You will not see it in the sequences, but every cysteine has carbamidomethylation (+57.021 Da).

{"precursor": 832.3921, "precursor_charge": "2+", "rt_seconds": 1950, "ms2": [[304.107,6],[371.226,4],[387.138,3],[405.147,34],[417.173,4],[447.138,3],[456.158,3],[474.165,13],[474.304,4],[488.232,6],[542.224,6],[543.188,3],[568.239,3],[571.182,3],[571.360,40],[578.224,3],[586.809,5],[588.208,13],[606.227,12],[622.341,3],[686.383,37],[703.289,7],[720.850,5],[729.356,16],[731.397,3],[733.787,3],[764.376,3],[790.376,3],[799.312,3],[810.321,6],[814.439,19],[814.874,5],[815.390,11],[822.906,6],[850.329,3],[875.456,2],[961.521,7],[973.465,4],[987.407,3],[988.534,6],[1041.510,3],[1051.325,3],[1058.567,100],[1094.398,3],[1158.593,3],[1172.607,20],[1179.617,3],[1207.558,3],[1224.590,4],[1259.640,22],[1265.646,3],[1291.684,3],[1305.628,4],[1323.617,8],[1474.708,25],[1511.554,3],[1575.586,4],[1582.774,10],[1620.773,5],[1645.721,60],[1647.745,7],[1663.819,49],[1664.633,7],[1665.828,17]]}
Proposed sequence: (ac)-M(ox)NTSNPFQDPSVLR
Est. probability: 99%
Elemental formula: C70H110N20O25S
Calculated mass: 1662.7672 Da
Share of listed intensity explained: 56%
Bond coverage: 9 of 13
Measured neutral mass: 1662.770 Da
Residues the ladder does not order: N2-T3, S11-R14
Fragment assignments: 474.304 = y4; 571.360 = y5; 686.383 = y6; 814.439 = y7; 961.521 = y8; 1058.567 = y9; 1172.607 = y10; 586.809 = y10^2; 1259.640 = y11; 1474.708 = y13; 405.147 = b3; 606.227 = b5; 850.329 = b7; 729.356 = y13-NH3^2; 387.138 = b3-H2O; 474.165 = b4-H2O; 542.224 = b5-CH4SO; 588.208 = b5-H2O; 578.224 = a5; 417.173 = internal NTSN

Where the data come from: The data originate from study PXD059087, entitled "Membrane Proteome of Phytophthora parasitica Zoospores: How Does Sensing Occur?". Species: Phytophthora nicotianae. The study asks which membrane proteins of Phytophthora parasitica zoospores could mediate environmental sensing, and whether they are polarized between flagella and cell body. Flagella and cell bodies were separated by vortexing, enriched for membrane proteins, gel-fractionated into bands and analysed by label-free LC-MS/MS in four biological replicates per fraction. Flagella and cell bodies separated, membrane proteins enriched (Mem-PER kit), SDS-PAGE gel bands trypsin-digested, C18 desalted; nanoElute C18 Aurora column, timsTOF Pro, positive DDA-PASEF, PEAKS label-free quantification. Sample conditions: material: zoospore flagella membrane fraction; time: zoospore stage; medium: V8 liquid medium, then 2% water agar for 7 days, zoospores released in water; extract: membrane-enriched (Mem-PER), SDS-PAGE gel band in-gel tryptic digest. Digest: trypsin. Measured on timsTOF Pro.